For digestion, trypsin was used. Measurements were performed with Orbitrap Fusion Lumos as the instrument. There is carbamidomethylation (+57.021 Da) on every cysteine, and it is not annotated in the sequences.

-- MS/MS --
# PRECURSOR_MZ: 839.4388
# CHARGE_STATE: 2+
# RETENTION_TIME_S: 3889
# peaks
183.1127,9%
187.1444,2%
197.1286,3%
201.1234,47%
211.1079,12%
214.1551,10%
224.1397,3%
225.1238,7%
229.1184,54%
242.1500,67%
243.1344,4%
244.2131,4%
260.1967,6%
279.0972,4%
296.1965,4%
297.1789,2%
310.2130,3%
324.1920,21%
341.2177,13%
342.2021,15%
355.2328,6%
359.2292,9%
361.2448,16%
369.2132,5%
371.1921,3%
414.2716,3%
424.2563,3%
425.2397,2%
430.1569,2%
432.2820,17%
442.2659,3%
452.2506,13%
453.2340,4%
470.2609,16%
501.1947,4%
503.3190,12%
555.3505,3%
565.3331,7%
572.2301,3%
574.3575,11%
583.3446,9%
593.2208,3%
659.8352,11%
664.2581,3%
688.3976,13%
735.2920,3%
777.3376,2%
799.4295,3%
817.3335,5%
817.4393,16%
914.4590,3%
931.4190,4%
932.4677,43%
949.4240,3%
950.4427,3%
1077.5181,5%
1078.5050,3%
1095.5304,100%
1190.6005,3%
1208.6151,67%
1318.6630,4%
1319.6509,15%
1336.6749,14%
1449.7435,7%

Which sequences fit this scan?
EVLQLYDENAAATLK
Conf.: 99%
Other contenders: nothing close

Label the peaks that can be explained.
1095.5304 y10, 242.1500 int. LQ, 1208.6151 y11, 229.1184 b2, 201.1234 a2, 932.4677 y9, 324.1920 b3-H2O, 432.2820 y4, 470.2609 b4, 817.4393 y8, 361.2448 y3, 342.2021 b3, 1319.6509 y12-NH3, 1336.6749 y12, 452.2506 b4-H2O, 688.3976 y7, 341.2177 int. VLQ, 503.3190 y5, 211.1079 b2-H2O, 574.3575 y6, 659.8352 y12-H2O^2, 214.1551 int. LQ-CO, 583.3446 b5, 565.3331 b5-H2O, 260.1967 y2, 355.2328 int. LQL, 1077.5181 y10-H2O, 1318.6630 y12-H2O, 279.0972 int. YD, 453.2340 b4-NH3, 1078.5050 y10-NH3, 799.4295 y8-H2O, 1190.6005 y11-H2O, 914.4590 y9-H2O, 414.2716 y4-H2O, 442.2659 a4, 555.3505 a5, 430.1569 int. DENA